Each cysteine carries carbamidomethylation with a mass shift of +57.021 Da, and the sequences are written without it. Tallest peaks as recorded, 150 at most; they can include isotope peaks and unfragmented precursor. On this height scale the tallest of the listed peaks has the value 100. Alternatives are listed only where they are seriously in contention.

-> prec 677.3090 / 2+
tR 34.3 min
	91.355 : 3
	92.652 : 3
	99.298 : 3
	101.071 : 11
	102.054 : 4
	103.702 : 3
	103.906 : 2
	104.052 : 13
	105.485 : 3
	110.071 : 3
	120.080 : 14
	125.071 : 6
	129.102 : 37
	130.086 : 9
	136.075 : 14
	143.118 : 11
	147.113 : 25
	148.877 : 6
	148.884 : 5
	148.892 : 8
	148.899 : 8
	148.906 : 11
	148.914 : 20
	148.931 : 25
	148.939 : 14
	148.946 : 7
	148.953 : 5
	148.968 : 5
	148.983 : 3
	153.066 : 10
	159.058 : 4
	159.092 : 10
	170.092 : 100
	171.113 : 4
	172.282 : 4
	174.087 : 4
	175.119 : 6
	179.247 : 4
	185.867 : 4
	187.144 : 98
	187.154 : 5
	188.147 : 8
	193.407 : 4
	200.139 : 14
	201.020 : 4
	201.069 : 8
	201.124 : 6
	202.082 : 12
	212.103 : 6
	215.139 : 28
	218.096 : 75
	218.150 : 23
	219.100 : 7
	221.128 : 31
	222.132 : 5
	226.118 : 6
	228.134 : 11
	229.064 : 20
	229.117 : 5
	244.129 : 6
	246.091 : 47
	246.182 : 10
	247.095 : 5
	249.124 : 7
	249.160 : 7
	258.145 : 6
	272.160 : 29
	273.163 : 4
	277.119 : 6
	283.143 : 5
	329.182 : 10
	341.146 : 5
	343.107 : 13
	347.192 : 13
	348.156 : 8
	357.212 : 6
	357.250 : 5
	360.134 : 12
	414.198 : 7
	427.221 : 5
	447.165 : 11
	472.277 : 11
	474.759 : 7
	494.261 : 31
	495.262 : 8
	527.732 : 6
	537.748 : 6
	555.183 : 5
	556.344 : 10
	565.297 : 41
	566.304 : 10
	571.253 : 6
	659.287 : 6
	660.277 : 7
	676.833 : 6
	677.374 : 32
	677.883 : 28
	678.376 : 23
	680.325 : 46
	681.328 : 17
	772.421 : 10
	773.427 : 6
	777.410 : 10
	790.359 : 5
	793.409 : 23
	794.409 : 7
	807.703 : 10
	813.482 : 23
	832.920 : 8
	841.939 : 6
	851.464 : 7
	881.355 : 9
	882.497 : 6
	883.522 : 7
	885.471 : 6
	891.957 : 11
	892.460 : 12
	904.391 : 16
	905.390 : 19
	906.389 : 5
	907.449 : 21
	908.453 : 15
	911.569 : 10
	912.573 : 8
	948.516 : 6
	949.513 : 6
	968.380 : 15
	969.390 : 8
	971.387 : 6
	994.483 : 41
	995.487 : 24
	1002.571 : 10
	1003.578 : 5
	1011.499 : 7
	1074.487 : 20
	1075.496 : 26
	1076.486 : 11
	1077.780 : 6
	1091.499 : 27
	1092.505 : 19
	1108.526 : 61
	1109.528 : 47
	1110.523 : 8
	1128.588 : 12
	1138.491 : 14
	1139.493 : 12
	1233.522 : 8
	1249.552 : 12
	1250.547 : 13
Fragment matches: imm. E = 102.054, imm. M = 104.052, imm. F = 120.080, y1-H2O = 129.102, y1-NH3 = 130.086, y1 = 147.113, y2-H2O = 200.139, y2-NH3 = 201.124, a2 = 218.096, y2 = 218.150, a2 iso1 = 219.100, b2-NH3 = 229.064, b2 = 246.091, b2 iso1 = 247.095, y3-H2O = 329.182, b3-NH3 = 343.107, y3 = 347.192, internal AFE = 348.156, b3 = 360.134, internal NLDA = 414.198, b4 = 447.165, y4 = 494.261, y4 iso1 = 495.262, y5 = 565.297, y5 iso1 = 566.304, y6 = 680.325, y6 iso1 = 681.328, y7 = 793.409, y7 iso1 = 794.409, y8 = 907.449, y8 iso1 = 908.453, y9 = 994.483, y9 iso1 = 995.487, y10-NH3 = 1091.499, y10-NH3 iso1 = 1092.505, y10 = 1108.526, y10 iso1 = 1109.528, y10 iso2 = 1110.523
Sequence: NMNSNLDAFEAK, probability 99%
Modifications: none
Monoisotopic mass: 1352.6031 Da
Intensity explained: 40%
Protein match: Uncharacterized protein (CUB97_09340, A0A2M8MB08)
Organism: Prevotella intermedia
Observed mass: 1352.603 Da
Another precursor seems to contribute: TLGLSYM[Oxidation]NYM[Oxidation]K, charge 2, m/z 676.81; its peaks: b2 = 215.139, b3 = 272.160, b5 = 472.277, y4 = 571.253, y6 = 881.355, y7 = 968.380, y9 = 1138.491

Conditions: Organism of origin: Prevotella intermedia ATCC 25611 = DSM 20706. Experimental condition: strain: ATCC 25611. Digested with trypsin. Acquisition instrument: Orbitrap Fusion Lumos.